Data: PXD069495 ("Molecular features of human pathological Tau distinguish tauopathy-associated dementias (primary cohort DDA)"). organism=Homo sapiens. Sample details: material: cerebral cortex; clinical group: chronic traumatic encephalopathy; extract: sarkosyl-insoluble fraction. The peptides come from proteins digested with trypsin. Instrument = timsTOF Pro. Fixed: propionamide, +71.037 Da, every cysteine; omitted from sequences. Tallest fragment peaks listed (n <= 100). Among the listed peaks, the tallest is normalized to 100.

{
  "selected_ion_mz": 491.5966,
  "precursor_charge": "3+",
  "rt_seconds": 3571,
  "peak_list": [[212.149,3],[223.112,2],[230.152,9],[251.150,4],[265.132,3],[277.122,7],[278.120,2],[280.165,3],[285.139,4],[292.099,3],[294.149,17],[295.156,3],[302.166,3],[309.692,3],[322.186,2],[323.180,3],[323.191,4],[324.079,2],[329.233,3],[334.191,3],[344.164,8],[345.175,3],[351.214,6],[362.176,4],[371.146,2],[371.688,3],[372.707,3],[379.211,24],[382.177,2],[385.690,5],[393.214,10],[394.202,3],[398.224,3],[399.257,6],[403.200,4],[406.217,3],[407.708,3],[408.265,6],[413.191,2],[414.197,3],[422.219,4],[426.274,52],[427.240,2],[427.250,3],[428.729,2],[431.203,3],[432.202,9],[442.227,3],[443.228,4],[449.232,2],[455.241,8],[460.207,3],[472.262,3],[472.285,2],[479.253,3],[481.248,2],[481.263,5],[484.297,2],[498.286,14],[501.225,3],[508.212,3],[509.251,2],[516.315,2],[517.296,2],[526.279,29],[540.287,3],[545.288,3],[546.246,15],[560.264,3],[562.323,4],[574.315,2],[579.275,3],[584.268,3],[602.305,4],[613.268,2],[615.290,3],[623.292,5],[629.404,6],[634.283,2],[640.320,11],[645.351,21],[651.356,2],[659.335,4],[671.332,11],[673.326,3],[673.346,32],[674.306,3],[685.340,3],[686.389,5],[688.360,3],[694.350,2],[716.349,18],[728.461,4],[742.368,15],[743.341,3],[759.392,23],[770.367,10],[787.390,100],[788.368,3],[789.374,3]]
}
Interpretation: AGLHFFNPVPVM[Oxidation]K
Match confidence: secure
Formula: C70H105N17O16S
Calculated monoisotopic mass: 1471.7646 Da
Error: +2.3 ppm
Matched intensity: 60%
Backbone bonds with an ion: 6 of 12
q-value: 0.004
Neutral mass: 1471.768 Da
Residues the ladder does not order: A1-H4, P8-P10, M12-K13
Peak assignments: 230.152 y(2)-CH4SO, 277.122 y(2)-NH3, 294.149 y(2), 344.164 int(PVM[Oxidation]), 351.214 a(4), 379.211 b(4), 385.690 b(7)-NH3++, 393.214 y(3), 394.202 b(7)++, 426.274 y(4)-CH4SO, 432.202 int(HFF), 455.241 int(GLHF), 472.262 y(4)-H2O, 498.286 a(5), 526.279 b(5), 540.287 int(PVPVM[Oxidation]), 545.288 int(LHFF), 546.246 int(HFFN), 645.351 a(6), 673.346 b(6), 686.389 y(6), 759.392 a(7), 770.367 b(7)-NH3, 787.390 b(7)